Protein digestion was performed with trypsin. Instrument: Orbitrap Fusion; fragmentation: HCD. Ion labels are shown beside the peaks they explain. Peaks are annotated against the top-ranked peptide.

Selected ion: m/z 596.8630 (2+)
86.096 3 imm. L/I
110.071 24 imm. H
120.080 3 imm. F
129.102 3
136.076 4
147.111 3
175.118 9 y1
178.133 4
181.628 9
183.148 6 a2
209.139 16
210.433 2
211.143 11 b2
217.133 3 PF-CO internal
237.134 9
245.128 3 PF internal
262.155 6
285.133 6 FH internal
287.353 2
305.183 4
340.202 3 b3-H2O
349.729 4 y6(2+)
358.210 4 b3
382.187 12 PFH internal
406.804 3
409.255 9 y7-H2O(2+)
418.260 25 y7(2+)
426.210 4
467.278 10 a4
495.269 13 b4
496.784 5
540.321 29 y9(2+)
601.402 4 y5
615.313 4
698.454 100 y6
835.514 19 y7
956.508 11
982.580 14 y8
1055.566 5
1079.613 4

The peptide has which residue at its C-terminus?
R = arginine.

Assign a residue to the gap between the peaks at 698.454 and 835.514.
The gap equals 137.060 and corresponds to histidine (H), which has a residue mass of 137.059.

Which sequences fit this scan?
- LPFHPITIVR (secure, 99%)

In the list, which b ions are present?
b2, b3 and b4.

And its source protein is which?
Calcium load-activated calcium channel (Q8LDF3), residues 128 to 137 (shared; other genes: 2).